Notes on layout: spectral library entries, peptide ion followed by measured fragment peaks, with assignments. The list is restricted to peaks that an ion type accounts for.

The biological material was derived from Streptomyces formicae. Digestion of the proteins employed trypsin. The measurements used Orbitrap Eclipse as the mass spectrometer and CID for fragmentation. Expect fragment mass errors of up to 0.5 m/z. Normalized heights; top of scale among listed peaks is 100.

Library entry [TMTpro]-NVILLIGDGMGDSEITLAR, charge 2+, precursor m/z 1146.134
419.26,26% = b1+;420.26,8% = b1+ M+1;490.35,12% = a2+;
518.37,38% = b2+;573.41,13% = y5+;603.44,10% = a3+;
631.47,64% = b3+;632.45,30% = b3+ M+1;744.56,90% = b4+;
745.57,36% = b4+ M+1;789.47,80% = y7+;790.45,49% = y7+ M+1;
857.67,100% = b5+;858.63,66% = b5+ M+1;942.62,10% = a6+;
961.52,14% = y9+;970.67,87% = b6+;1027.67,12% = b7+;
1028.60,8% = b7+ M+1;1124.83,8% = b8-H2O+;1131.60,8% = y11-H2O+;
1149.50,19% = y11+;1264.54,13% = y12+;1321.66,92% = y13+;
1434.69,41% = y14+;1502.88,22% = b12+;1547.78,35% = y15+;
1660.89,22% = y16+;1773.89,10% = y17+
Reliability: near certain

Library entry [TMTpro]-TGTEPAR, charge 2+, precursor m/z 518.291
175.07,11% = y1+;325.22,3% = y3-H2O+;326.21,15% = y3-NH3+;
343.17,65% = y3+;406.25,7% = b1+;509.31,28% = p-H2O++;
564.21,4% = b3+;630.26,8% = y6+;665.29,3% = a4+;
675.44,4% = b4-H2O+;693.38,100% = b4+;694.32,3% = b4+ M+1;
861.49,20% = b6+;862.43,2% = b6+ M+1
Reliability: very likely

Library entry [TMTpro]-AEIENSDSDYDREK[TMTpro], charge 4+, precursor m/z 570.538
451.31,10% = y1+;474.83,54% = b6++;505.39,92% = b2+;
507.83,100% = y5++;511.78,71% = y10+++;608.74,53% = y7++;
618.39,63% = b3+;619.38,17% = b3+ M+1;666.35,69% = y8++;
747.45,53% = b4+;748.31,11% = b4+ M+1;766.93,45% = y10++
Reliability: near certain